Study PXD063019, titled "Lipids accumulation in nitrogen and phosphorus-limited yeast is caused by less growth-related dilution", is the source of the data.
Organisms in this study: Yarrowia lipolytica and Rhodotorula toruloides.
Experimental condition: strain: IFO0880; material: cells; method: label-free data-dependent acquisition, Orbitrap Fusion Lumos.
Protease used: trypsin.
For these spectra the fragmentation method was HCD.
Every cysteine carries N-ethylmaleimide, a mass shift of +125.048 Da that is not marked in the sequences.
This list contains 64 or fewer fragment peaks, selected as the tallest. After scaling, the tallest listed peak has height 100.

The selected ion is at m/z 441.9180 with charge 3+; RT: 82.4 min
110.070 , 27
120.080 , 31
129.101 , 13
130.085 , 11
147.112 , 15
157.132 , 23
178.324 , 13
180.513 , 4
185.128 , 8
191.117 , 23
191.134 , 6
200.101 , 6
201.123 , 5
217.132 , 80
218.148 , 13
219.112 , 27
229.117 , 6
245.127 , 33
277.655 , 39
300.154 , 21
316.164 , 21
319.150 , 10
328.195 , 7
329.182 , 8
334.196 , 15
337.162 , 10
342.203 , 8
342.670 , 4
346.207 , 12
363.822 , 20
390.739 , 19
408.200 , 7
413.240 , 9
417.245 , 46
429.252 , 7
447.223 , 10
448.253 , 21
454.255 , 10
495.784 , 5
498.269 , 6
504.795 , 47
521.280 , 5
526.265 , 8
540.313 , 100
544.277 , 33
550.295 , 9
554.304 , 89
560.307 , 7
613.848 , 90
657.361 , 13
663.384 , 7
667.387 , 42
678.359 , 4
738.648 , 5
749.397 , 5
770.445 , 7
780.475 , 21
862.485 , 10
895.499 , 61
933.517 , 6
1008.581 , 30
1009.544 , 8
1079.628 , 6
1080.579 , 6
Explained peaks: y10++ = 540.31; y11++ = 613.85; y5+ = 554.30; a2+ = 217.13; y8+ = 895.50; y9++ = 504.80; y4+ = 417.25; y6+ = 667.39; y5++ = 277.66; b5+ = 544.28; b2+ = 245.13; imm(F) = 120.08; y9+ = 1008.58; int. FA = 219.11; imm(H) = 110.07; int. AL-CO = 157.13; int. FA-CO = 191.12; y7+ = 780.48; int. ALD = 300.15; b3+ = 316.16; y8++ = 448.25; y7++ = 390.74; y6++ = 334.20; y1+ = 147.11; y1-H2O+ = 129.10; y2+ = 218.15; b6+ = 657.36; y3+ = 346.21; y1-NH3+ = 130.09; int. HAQ = 337.16; int. FALD = 447.22; b8++ = 454.26; int. ALDL = 413.24; b5-H2O+ = 526.27; int. AL = 185.13; int. LDL = 342.20; y3-NH3+ = 329.18; y3-H2O+ = 328.20; int. HAQA = 408.20; b7+ = 770.45; b4+ = 429.25; int. LD = 229.12; int. AQ = 200.10; y10+ = 1079.63; y9-H2O++ = 495.78; y2-NH3+ = 201.12
Likeliest peptide: PFALDLLHAQAK
How sure: 99%
Mods: none | Formula: C62H98N16O16 | Theoretical neutral mass: 1322.7347 Da | Precursor error: -1.9 ppm | Explained intensity: 89% | Backbone bonds with an ion: 11 of 11 | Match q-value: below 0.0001 | Measured neutral mass: 1322.732 Da | Residues the ladder does not order: none